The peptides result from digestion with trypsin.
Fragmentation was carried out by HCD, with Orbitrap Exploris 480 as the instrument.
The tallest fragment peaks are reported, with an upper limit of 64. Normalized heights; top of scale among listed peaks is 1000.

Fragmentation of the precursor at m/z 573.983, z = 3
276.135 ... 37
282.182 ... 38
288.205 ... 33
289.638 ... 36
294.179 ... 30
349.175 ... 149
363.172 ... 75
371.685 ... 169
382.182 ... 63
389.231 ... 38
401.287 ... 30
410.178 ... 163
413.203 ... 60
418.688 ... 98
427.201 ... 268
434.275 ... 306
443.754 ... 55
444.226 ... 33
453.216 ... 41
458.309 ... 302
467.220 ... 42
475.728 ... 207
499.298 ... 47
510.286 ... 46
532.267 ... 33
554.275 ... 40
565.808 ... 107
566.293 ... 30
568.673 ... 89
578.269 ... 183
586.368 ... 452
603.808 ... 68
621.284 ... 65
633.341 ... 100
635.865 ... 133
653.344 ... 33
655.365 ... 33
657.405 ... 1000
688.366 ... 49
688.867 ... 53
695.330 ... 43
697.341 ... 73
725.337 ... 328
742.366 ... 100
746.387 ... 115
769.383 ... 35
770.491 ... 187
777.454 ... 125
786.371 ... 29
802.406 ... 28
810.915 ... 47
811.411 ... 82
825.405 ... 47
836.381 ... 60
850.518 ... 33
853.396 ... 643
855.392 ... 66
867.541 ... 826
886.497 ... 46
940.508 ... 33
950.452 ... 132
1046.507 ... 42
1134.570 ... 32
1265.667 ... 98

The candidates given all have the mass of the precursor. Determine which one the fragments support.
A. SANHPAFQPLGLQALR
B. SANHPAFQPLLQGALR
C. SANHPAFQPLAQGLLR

Answer: C
Matched b and y fragment ions: 15 for A, 15 for B and 19 for C.

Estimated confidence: 99%
Interpreted peaks:
internal FQ 276.135
internal PLA 282.182
y2 288.205
b6^2 289.638
b7^2 363.172
a4 382.182
y3 401.287
b4 410.178
b8-NH3^2 418.688
b8^2 427.201
y8^2 434.275
internal PAFQ 444.226
y4 458.309
b9-NH3^2 467.220
b9^2 475.728
b10^2 532.267
b6 578.269
y5 586.368
y6 657.405
a7 697.341
b7 725.337
y7 770.491
a8 825.405
y8-NH3 850.518
b8 853.396
y8 867.541
b9 950.452
b10-NH3 1046.507
b11 1134.570